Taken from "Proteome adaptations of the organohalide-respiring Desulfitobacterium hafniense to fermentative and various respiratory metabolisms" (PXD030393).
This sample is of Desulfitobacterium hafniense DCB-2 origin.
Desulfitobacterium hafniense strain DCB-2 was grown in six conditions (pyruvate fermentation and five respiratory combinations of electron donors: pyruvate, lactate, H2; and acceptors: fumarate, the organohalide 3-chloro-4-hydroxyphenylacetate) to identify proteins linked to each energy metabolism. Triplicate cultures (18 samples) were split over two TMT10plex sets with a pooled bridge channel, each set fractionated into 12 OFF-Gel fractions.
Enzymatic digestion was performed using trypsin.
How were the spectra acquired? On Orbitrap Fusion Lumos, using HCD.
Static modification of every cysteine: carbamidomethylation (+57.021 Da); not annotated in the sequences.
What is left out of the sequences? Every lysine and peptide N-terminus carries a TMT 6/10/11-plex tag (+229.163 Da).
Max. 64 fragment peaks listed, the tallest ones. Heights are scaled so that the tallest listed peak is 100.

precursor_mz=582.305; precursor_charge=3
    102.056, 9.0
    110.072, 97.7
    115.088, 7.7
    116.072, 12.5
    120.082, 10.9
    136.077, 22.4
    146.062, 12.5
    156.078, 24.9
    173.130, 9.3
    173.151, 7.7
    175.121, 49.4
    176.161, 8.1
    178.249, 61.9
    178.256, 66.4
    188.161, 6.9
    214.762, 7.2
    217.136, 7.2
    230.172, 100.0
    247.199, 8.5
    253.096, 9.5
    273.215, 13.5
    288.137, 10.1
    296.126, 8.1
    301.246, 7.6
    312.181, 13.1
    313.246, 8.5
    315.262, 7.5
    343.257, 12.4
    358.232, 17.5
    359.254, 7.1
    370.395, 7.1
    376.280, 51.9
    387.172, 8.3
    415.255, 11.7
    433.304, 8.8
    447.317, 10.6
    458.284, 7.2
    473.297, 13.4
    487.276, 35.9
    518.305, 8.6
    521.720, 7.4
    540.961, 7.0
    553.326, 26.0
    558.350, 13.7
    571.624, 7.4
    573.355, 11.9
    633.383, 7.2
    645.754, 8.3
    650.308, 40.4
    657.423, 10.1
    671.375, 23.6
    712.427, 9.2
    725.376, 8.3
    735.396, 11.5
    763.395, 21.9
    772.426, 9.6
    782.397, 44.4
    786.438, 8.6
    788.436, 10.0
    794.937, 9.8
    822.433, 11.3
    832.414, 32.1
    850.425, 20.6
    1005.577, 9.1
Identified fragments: immonium E 102.056, immonium H 110.072, y1 175.121, cleaved tag 230.172, y2 312.181, b1 358.232, b2 487.276, y5 553.326, b3 650.308, y7 725.376, a4 735.396, b4 763.395, y8 782.397, a5 822.433, b5-H2O 832.414, b5 850.425
Peptide call: QEM(diox)LSLGGDAAVHR
Match probability: 90%
PTMs: dioxidation on M3; Monoisotopic mass: 1743.8777 Da; Explained intensity: 46%; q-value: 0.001; Observed mass: 1743.893 Da; Residues the ladder does not order: G8-D9, A10-V12